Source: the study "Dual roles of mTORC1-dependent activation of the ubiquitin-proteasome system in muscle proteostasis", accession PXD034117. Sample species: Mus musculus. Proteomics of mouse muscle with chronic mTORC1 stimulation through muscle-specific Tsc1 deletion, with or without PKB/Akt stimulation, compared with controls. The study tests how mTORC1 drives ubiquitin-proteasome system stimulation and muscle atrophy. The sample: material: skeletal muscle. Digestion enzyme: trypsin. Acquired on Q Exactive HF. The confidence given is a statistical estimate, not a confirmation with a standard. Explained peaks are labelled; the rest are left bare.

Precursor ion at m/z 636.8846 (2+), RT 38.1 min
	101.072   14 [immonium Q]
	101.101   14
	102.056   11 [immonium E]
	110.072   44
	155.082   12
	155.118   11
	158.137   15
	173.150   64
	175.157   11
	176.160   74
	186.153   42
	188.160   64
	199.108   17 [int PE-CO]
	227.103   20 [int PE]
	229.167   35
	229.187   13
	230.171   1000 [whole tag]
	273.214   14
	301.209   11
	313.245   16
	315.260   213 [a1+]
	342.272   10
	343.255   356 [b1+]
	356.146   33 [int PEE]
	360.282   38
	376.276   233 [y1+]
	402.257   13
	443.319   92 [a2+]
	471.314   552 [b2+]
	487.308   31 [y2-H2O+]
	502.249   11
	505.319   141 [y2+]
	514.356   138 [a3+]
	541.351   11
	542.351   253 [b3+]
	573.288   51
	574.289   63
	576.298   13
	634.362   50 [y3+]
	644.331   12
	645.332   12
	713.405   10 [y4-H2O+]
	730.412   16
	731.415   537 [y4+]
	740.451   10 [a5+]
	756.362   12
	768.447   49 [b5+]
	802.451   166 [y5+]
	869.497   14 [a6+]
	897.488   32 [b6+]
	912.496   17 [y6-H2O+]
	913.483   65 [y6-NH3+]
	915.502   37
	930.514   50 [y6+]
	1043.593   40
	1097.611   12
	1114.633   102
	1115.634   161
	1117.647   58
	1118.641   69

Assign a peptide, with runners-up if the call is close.
  [TMT6plex]-LQAPEEK[TMT6plex] (prob. 99%)

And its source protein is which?
Beta-taxilin (Txlnb, Q8VBT1), residues 158 to 164 (shared; other genes: 1).